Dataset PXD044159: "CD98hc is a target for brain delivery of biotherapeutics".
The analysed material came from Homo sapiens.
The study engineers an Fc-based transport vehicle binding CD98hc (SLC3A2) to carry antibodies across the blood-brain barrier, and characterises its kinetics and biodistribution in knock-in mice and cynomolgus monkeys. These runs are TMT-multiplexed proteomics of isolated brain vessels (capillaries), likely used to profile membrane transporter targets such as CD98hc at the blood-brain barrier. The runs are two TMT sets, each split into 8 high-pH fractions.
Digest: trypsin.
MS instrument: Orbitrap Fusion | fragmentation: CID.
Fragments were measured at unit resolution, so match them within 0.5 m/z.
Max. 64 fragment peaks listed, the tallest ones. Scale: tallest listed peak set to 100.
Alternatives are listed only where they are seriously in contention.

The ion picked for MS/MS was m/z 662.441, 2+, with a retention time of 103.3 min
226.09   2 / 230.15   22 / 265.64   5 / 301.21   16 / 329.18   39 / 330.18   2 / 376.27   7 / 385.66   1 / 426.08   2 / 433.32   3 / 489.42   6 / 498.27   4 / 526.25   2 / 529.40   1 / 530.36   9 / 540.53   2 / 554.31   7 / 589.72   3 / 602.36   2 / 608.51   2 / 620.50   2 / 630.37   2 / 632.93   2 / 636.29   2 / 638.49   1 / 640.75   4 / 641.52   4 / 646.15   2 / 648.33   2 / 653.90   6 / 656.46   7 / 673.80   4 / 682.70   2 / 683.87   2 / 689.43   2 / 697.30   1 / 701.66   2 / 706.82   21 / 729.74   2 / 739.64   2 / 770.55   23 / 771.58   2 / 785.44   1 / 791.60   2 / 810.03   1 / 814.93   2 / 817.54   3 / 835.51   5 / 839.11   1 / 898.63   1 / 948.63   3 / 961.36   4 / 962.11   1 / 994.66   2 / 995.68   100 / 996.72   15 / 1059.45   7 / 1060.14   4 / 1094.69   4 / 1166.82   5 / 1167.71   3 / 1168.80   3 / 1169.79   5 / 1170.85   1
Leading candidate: (+229.16)-VPQPAILK(+229.16), 99%
PTMs: a TMT 6/10/11-plex tag on the N-terminus and a TMT 6/10/11-plex tag on K8; Molecular formula: C57[13C]8H112N12[15N]2O14; Cleavages seen: 5 of 7; Organism: Homo sapiens; Residues whose order the peaks leave open: P2-Q3, P4-A5
Peaks accounted for: 995.68 = y7; 329.18 = b1; 770.55 = y5; 301.21 = a1; 996.72 = y7 isotope; 554.31 = b3; 376.27 = y1; 656.46 = y4-NH3; 489.42 = y2; 835.51 = b6; 498.27 = y7++; 948.63 = b7; 817.54 = b6-H2O; 602.36 = y3; 771.58 = y5 isotope